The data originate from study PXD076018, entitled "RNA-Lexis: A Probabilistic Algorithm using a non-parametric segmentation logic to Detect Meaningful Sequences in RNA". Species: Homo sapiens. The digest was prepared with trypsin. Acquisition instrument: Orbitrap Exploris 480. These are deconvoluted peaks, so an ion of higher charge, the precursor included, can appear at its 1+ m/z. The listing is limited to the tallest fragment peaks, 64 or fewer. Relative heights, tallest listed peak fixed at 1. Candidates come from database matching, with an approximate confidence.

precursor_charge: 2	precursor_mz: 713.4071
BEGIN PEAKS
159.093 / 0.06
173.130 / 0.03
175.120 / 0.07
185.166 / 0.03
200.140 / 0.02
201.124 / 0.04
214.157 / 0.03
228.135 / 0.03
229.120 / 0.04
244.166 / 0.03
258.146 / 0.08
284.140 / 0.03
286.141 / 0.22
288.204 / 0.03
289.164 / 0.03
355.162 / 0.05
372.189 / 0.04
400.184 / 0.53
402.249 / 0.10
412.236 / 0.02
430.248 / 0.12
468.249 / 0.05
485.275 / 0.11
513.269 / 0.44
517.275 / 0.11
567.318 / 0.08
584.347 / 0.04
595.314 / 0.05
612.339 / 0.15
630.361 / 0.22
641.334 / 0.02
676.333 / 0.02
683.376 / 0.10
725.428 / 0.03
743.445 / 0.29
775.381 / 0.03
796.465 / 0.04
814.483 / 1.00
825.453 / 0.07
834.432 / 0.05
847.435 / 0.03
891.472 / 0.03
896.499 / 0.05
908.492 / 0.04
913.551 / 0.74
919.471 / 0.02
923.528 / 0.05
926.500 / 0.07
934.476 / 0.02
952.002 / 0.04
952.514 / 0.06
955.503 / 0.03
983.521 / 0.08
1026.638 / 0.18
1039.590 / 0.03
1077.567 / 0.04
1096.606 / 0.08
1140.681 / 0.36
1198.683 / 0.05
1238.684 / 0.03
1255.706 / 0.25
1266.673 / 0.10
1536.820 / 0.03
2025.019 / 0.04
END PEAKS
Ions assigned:
175.120 → y1
289.164 → y2
402.249 → y3
517.275 → y4
630.361 → y5
743.445 → y6
814.483 → y7
913.551 → y8
1026.638 → y9
1140.681 → y10
1255.706 → y11
286.141 → b2
400.184 → b3
513.269 → b4
612.339 → b5
683.376 → b6
796.465 → b7
725.428 → y6-H2O
1238.684 → y11-NH3
595.314 → b5-NH3
258.146 → a2
372.189 → a3
485.275 → a4
584.347 → a5
200.140 → int NL-CO
201.124 → int LD-CO
228.135 → int NL
229.120 → int LD
Peptide call: (+57.02)-LDNLVAILDINR
ID confidence: strong
Modifications: carbamidomethylation on the N-terminus
Elemental formula: C62H108N18O20
Bonds covered: 11 of 11
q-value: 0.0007